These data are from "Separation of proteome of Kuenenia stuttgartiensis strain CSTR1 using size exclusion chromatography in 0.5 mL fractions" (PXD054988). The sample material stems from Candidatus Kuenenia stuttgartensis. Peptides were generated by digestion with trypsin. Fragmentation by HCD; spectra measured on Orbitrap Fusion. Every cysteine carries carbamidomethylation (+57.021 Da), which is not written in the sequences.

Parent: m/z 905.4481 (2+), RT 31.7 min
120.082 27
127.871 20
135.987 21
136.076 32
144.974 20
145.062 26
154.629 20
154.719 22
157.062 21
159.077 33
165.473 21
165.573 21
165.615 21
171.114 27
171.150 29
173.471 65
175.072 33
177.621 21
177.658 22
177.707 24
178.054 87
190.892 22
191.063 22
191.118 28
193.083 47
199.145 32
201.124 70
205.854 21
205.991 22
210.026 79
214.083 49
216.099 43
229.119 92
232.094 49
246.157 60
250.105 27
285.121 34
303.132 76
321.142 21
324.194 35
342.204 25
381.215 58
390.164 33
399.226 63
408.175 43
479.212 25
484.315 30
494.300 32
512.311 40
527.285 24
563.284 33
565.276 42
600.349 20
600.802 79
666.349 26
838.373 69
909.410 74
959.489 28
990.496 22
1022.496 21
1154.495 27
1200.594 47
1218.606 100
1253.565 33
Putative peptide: EVIGLQDGFTTGLASAGSS [0.99]
Elemental formula: C77H124N20O30; Calculated mass: 1808.8792 Da; Share of listed intensity explained: 43%; Cleavages seen: 11 of 18; Source protein: S-layer protein (KsCSTR_09970, A0A6G7GLF5); Protein's organism: Kuenenia stuttgartiensis; Precursor neutral mass: 1808.882 Da; Specificity: one end was not made by the enzyme
Ion assignments:
imm(F): 120.08
y2-H2O: 175.07
y2: 193.08
a2: 201.12
internal-SAG: 216.10
b2: 229.12
y3-H2O: 232.09
y3: 250.11
y4-H2O: 303.13
y4: 321.14
b3-H2O: 324.19
b3: 342.20
b4-H2O: 381.22
y5-H2O: 390.16
b4: 399.23
y5: 408.18
y6: 479.21
a5: 484.32
b5-H2O: 494.30
b5: 512.31
b9: 959.49
b12-H2O: 1200.59
b12: 1218.61